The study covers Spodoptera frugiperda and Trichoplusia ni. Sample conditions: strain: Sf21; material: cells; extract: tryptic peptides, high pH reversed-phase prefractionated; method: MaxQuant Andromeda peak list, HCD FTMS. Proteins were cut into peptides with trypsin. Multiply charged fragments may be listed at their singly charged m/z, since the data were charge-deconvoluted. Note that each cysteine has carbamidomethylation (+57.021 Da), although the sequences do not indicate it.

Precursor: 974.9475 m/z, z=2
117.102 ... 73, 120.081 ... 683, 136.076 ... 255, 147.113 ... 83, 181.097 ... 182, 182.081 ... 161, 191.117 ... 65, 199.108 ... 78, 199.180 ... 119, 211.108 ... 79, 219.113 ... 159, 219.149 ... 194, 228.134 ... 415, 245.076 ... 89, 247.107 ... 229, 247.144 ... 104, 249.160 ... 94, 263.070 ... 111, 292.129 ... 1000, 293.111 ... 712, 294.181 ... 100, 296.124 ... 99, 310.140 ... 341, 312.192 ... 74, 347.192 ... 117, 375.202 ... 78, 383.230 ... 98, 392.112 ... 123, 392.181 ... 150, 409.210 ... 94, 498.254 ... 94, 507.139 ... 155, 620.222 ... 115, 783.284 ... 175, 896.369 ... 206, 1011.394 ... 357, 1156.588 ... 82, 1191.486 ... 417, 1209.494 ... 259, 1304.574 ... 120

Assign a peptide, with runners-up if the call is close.
YLDM(ox)EDIDPTLAFVQY (0.99)

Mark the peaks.
immonium F = 120.081, immonium Y = 136.076, internal PT-H2O = 181.097, y(1) = 182.081, internal AF-CO = 191.117, internal PT = 199.108, internal AF = 219.113, internal FV-CO = 219.149, internal VQ = 228.134, internal ED = 245.076, internal FV = 247.144, a(2) = 249.160, internal DM(ox) = 263.070, y(2)-H2O = 292.129, y(2)-NH3 = 293.111, internal PTL-H2O = 294.181, y(2) = 310.140, internal PTL = 312.192, internal FVQ = 375.202, internal PTLA = 383.230, internal DM(ox)E = 392.112, b(3) = 392.181, y(3) = 409.210, internal DM(ox)ED = 507.139, b(6) = 783.284, b(7) = 896.369, b(8) = 1011.394, b(10)-H2O = 1191.486, b(10) = 1209.494, b(11)-H2O = 1304.574